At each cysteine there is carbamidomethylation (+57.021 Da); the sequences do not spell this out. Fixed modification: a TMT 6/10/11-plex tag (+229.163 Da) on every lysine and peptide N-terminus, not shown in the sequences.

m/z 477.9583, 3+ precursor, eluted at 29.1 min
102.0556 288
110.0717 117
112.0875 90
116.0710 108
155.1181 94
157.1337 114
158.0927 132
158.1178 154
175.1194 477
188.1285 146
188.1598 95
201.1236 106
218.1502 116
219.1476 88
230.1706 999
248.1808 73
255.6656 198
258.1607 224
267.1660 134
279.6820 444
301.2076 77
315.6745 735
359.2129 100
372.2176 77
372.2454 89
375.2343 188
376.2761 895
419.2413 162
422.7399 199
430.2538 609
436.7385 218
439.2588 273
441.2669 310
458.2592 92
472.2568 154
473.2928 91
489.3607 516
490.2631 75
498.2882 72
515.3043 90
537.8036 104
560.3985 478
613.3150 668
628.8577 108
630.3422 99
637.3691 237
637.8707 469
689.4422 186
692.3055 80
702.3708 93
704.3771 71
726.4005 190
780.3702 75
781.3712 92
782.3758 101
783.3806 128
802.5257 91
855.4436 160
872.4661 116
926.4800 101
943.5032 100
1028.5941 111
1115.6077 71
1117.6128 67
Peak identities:
- 102.06: E immonium
- 112.09: R-NH3 immonium
- 230.17: cleaved tag
- 258.16: b2²⁺
- 315.67: b3²⁺
- 359.21: b1
- 372.22: b4²⁺
- 376.28: y1
- 436.74: b5²⁺
- 472.26: b6²⁺
- 489.36: y2
- 498.29: b2-NH3
- 560.40: y3
- 613.32: b3-NH3
- 630.34: b3
- 689.44: y4
- 726.40: b4-NH3
- 802.53: y5
- 855.44: b5-NH3
- 872.47: b5
- 926.48: b6-NH3
- 943.50: b6
Peptide candidates:
1. ERDIEALK, 0.99
Molecular formula: C57[13C]8H112N14[15N]2O19
Monoisotopic mass: 1430.8499 Da
Precursor error: +2.2 ppm
Intensity explained: 50%

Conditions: The specimen is from Mus musculus. Conditions of this sample: strain: C57BL/6 background; material: tibialis anterior muscle; health: mixed: healthy and Duchenne muscular dystrophy models; time: 80 weeks of age; multiplexed genotypes: wild type, mdx, mdx52 (3 mice each); fraction: IEF fraction 59. Cleavage enzyme: trypsin. Peptides were fragmented with HCD and the spectra were recorded on Q Exactive.